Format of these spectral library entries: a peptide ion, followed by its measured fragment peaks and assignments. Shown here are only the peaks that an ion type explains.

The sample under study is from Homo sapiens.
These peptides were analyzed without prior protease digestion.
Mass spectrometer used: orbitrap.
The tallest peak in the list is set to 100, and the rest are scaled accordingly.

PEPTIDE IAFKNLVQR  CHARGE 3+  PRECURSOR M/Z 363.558
• 84.046 = 1 <Q-NH3 immonium>
• 84.081 = 11 <K-NH3 immonium>
• 86.097 = 100 <L/I immonium>
• 120.081 = 16 <F immonium>
• 157.134 = 10 <a(2)>
• 175.120 = 11 <y(1)>
• 185.129 = 5 <b(2)>
• 191.118 = 13 <int. AF-CO>
• 219.113 = 2 <int. AF>
• 228.134 = 2 <int. NL>
• 276.171 = 7 <int. FK>
• 286.152 = 4 <y(2)-NH3>
• 303.179 = 13 <y(2)>
• 390.213 = 1 <int. FKN>
• 402.246 = 13 <y(3)>
• 546.340 = 1 <a(5)>
• 574.340 = 1 <b(5)>
• 629.375 = 60 <y(5)>
• 740.442 = 10 <y(6)-NH3>
• 757.469 = 41 <y(6)>
• 904.537 = 14 <y(7)>
• 958.552 = 7 <y(8)-NH3>
• 975.577 = 19 <y(8)>
Est. probability: 99%

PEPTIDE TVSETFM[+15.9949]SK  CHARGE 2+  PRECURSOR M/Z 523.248
• 74.061 = 3 <a(1)>
• 84.045 = 1 <E-H2O immonium>
• 173.129 = 100 <a(2)>
• 189.087 = 2 <int. SE-CO>
• 201.124 = 22 <b(2)>
• 217.082 = 3 <int. SE>
• 234.146 = 3 <y(2)>
• 288.157 = 2 <b(3)>
• 300.122 = 1 <int. SET-H2O>
• 317.185 = 2 <y(3)-CH4SO>
• 318.130 = 2 <int. SET>
• 381.181 = 6 <y(3)>
• 464.251 = 2 <y(4)-CH4SO>
• 528.251 = 5 <y(4)>
• 565.302 = 4 <y(5)-CH4SO>
• 629.298 = 13 <y(5)>
• 694.345 = 2 <y(6)-CH4SO>
• 758.338 = 4 <y(6)>
• 781.374 = 48 <y(7)-CH4SO>
• 827.369 = 4 <y(7)-H2O>
• 828.352 = 1 <y(7)-NH3>
• 845.372 = 53 <y(7)>
Est. probability: 99%

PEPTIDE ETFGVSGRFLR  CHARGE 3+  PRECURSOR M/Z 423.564
• 102.056 = 2 <a(1)>
• 120.081 = 39 <F immonium>
• 129.103 = 5 <int. GV-CO>
• 157.098 = 2 <int. GV>
• 175.120 = 7 <y(1)>
• 203.103 = 2 <a(2)>
• 205.098 = 2 <int. FG>
• 213.088 = 3 <b(2)-H2O>
• 360.155 = 2 <b(3)-H2O>
• 417.178 = 3 <b(4)-H2O>
• 435.270 = 2 <y(3)>
• 631.363 = 2 <y(5)-NH3>
• 648.392 = 3 <y(5)>
• 717.407 = 1 <y(6)-H2O>
• 718.403 = 13 <y(6)-NH3>
• 735.419 = 34 <y(6)>
• 834.497 = 14 <y(7)>
• 873.503 = 3 <y(8)-H2O>
• 874.487 = 3 <y(8)-NH3>
• 891.518 = 100 <y(8)>
• 1020.570 = 2 <y(9)-H2O>
• 1038.586 = 56 <y(9)>
• 1139.639 = 6 <y(10)>
Est. probability: 99%

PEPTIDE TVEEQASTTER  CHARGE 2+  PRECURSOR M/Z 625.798
• 101.072 = 6 <Q immonium>
• 102.056 = 3 <E immonium>
• 173.129 = 71 <a(2)>
• 175.120 = 6 <y(1)>
• 183.113 = 1 <b(2)-H2O>
• 201.124 = 30 <b(2)>
• 213.087 = 3 <int. TE-H2O>
• 229.119 = 3 <int. VE>
• 231.098 = 4 <int. TE>
• 241.082 = 6 <int. EE-H2O>
• 258.109 = 1 <int. EQ>
• 259.094 = 5 <int. EE>
• 312.157 = 2 <b(3)-H2O>
• 330.167 = 5 <b(3)>
• 369.143 = 9 <int. EEQ-H2O>
• 387.153 = 2 <int. EEQ>
• 387.694 = 1 <y(7)-H2O 2+>
• 405.209 = 6 <y(3)>
• 459.213 = 1 <b(4)>
• 506.260 = 9 <y(4)>
• 576.265 = 1 <y(5)-NH3>
• 593.289 = 34 <y(5)>
• 664.326 = 43 <y(6)>
• 774.377 = 1 <y(7)-H2O>
• 775.360 = 9 <y(7)-NH3>
• 792.387 = 35 <y(7)>
• 903.414 = 3 <y(8)-H2O>
• 921.428 = 37 <y(8)>
• 1032.459 = 13 <y(9)-H2O>
• 1050.468 = 100 <y(9)>
Est. probability: 99%

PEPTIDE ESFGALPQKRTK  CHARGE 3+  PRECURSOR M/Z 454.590
• 102.056 = 5 <a(1)>
• 120.081 = 59 <F immonium>
• 129.103 = 5 <y(1)-H2O>
• 147.113 = 1 <y(1)>
• 189.087 = 3 <a(2)>
• 199.072 = 5 <b(2)-H2O>
• 205.098 = 3 <int. FG>
• 217.082 = 2 <b(2)>
• 226.118 = 1 <int. PQ>
• 242.149 = 2 <int. GAL>
• 276.134 = 8 <int. FGA>
• 346.139 = 3 <b(3)-H2O>
• 403.162 = 5 <b(4)-H2O>
• 404.262 = 1 <y(3)>
• 474.197 = 1 <b(5)-H2O>
• 532.358 = 4 <y(4)>
• 660.417 = 4 <y(5)>
• 739.458 = 6 <y(6)-H2O>
• 740.449 = 4 <y(6)-NH3>
• 757.469 = 100 <y(6)>
• 852.535 = 3 <y(7)-H2O>
• 941.589 = 11 <y(8)>
• 980.599 = 6 <y(9)-H2O>
• 998.602 = 89 <y(9)>
• 1145.677 = 32 <y(10)>
• 1232.711 = 6 <y(11)>
Est. probability: 99%